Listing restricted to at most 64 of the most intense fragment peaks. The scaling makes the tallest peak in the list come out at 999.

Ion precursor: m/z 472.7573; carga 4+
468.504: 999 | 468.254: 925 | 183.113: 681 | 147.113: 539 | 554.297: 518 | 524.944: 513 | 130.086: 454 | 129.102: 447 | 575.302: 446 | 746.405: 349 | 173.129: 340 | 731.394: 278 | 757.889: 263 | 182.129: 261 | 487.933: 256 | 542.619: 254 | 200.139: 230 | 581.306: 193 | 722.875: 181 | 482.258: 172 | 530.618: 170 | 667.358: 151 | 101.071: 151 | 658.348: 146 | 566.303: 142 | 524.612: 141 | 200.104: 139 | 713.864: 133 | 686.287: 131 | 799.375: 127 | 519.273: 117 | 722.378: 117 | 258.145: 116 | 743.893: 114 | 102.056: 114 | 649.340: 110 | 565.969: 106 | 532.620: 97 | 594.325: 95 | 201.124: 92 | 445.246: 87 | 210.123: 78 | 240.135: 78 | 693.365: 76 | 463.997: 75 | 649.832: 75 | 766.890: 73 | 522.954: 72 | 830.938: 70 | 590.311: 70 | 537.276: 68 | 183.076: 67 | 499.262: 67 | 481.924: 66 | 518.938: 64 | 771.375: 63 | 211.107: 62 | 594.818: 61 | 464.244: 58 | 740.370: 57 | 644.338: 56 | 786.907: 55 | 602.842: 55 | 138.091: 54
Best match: QVAQQEAERARFVVEK
Estimated confidence: probable, 90%
Molecular formula: C81H134N26O26
Calculated monoisotopic mass: 1886.9963 Da
Cleavages seen: 6 of 15
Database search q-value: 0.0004
From protein: Prohibitin 1 (Phb1, P67778)
Residues: 187-202
Taxon: Mus musculus
Precursor neutral mass: 1887.000 Da
Order not fixed by the main ion series: Q1-V2, A7-E15
Ions assigned: {"147.11": "y(1)", "602.84": "y(10)++", "445.25": "y(11)+++", "731.39": "y(12)++", "487.93": "y(12)+++", "530.62": "y(13)+++", "830.94": "y(14)++", "554.30": "y(14)+++", "581.31": "b(15)+++", "129.10": "y(1)-H2O", "130.09": "y(1)-NH3", "258.15": "y(2)-H2O", "594.33": "y(10)-NH3++", "722.88": "y(12)-NH3++", "786.91": "y(13)-NH3++", "210.12": "b(2)-H2O", "211.11": "b(2)-NH3", "537.28": "b(5)-H2O", "101.07": "a(1)", "200.14": "a(2)", "468.25": "parent-H2O++++", "468.50": "parent-NH3++++", "200.10": "int. AQ", "102.06": "Imm-E"}

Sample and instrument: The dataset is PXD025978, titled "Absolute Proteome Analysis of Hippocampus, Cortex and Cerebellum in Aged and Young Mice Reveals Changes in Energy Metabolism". The biological source of the sample is Mus musculus. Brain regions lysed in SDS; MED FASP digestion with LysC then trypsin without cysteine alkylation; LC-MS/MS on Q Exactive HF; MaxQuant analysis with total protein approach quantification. Experimental condition: strain: C57BL/10J; extract: SDS lysate, MED FASP LysC and trypsin digest. Enzyme used for proteolysis: trypsin. Mass spectrometer Q Exactive HF, fragmentation HCD.